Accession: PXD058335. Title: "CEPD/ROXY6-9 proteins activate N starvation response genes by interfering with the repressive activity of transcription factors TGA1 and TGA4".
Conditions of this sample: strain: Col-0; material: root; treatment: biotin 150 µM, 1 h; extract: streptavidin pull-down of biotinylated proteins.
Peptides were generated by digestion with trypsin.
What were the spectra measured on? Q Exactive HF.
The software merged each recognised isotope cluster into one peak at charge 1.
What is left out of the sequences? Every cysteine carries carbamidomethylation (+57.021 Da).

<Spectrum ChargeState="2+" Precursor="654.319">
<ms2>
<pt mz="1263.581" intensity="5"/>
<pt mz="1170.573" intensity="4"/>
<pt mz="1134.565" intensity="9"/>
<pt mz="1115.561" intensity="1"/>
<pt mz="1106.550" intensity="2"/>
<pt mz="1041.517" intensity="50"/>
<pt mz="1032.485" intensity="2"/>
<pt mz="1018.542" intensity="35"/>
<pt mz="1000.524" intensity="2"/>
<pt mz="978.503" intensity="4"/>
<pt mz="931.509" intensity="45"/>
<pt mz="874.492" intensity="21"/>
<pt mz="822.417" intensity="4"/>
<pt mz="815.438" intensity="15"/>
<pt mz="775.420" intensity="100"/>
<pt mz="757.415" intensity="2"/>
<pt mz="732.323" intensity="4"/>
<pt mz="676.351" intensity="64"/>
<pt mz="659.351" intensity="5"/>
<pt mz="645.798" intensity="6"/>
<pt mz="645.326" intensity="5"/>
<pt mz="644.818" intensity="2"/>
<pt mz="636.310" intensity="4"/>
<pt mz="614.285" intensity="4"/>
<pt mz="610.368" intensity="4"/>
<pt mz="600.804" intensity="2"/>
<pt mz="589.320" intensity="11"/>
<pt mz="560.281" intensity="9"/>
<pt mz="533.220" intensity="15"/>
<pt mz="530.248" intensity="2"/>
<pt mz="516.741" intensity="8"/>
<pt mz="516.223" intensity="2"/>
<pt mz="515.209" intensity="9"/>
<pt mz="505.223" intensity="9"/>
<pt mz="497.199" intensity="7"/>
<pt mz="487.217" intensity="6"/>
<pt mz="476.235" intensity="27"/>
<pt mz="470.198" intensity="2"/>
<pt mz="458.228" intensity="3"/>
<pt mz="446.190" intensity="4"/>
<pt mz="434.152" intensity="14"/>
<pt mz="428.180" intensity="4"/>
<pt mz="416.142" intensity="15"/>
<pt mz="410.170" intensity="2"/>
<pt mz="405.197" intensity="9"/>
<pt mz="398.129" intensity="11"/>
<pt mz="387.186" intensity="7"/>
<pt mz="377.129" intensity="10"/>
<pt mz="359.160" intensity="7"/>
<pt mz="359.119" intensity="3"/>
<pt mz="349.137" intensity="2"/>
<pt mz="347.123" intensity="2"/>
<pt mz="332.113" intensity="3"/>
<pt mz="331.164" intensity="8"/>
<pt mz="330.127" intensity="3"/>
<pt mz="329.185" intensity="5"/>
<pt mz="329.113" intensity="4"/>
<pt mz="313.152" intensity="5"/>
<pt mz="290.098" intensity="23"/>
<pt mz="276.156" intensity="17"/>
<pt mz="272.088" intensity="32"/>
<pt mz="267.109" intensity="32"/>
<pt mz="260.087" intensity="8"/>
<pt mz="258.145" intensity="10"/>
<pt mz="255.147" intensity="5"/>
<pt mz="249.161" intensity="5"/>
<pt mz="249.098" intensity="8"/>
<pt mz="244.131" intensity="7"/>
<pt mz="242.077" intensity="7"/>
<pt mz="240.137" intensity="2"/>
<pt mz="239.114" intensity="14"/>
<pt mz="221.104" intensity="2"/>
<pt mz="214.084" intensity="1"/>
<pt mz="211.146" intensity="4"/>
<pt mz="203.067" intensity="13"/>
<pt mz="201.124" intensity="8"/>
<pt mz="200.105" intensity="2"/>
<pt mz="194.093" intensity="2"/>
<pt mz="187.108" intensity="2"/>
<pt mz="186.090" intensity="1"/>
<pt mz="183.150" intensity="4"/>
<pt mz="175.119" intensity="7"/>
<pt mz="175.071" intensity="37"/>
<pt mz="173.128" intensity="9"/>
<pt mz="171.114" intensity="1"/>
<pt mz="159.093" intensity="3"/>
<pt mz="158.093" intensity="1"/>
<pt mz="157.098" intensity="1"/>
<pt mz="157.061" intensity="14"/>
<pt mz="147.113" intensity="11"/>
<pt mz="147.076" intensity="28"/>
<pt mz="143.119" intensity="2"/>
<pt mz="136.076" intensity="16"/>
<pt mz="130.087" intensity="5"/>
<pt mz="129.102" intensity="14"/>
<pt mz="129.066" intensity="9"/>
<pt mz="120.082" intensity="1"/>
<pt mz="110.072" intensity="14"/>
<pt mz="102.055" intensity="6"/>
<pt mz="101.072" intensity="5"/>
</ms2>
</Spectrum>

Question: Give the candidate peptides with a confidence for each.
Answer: SSDSGVVSIAEEK [very strong]

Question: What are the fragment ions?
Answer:
immonium E: 102.055
y1-H2O: 129.102
y1-NH3: 130.087
a2: 147.076
y1: 147.113
b2-H2O: 157.061
internal GV: 157.098
internal SI-CO: 173.128
b2: 175.071
internal VS: 187.108
internal SI: 201.124
internal SD: 203.067
internal DSG-H2O: 242.077
internal SGV: 244.131
y2-H2O: 258.145
internal DSG: 260.087
b3-H2O: 272.088
y2: 276.156
b3: 290.098
a4: 349.137
b4-H2O: 359.119
b4: 377.129
y3-H2O: 387.186
y3: 405.197
b5-H2O: 416.142
b5: 434.152
y4-H2O: 458.228
y4: 476.235
a6: 505.223
b6-H2O: 515.209
b6: 533.220
y5: 589.320
y6: 676.351
y7-H2O: 757.415
y7: 775.420
y8: 874.492
y9: 931.509
y10-H2O: 1000.524
y10: 1018.542
b11: 1032.485
y11-H2O: 1115.561

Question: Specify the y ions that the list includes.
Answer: y1, y2, y3, y4, y5, y6, y7, y8, y9 and y10.